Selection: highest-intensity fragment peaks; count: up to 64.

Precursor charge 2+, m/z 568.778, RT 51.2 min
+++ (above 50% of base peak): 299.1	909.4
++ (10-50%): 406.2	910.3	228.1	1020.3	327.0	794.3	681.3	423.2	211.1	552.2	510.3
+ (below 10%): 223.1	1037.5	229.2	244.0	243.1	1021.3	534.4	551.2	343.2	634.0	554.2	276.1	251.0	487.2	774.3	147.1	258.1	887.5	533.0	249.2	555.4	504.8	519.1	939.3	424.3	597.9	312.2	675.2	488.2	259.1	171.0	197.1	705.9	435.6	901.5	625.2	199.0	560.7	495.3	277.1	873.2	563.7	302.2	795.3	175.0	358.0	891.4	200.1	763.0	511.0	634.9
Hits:
1) VQDLEEFEK	secure
PTMs: none
Bonds covered: 8 of 8
Protein's organism: Filifactor alocis
Order not shown by the fragments: none
Assigned peaks:
* 147.1 = y1
* 211.1 = b2-NH3
* 228.1 = b2
* 258.1 = y2-H2O
* 276.1 = y2
* 343.2 = b3
* 406.2 = y3-NH3
* 423.2 = y3
* 424.3 = y3 isotope
* 510.3 = y8-H2O 2+
* 552.2 = y4
* 681.3 = y5
* 794.3 = y6
* 795.3 = y6 isotope
* 891.4 = y7-H2O
* 909.4 = y7
* 910.3 = y7 isotope
* 1037.5 = y8

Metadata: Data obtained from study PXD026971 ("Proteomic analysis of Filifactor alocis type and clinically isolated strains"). The biological source of the sample is Filifactor alocis. Conditions of this sample: material: cells; medium: fastidious anaerobe agar; time: 3 days; extract: tryptic digest (PreOmics iST). Digestion was done with trypsin. For these measurements the instrument was Orbitrap Fusion and fragmentation was done by HCD. The fragment scans are low resolution (about ±0.5 m/z).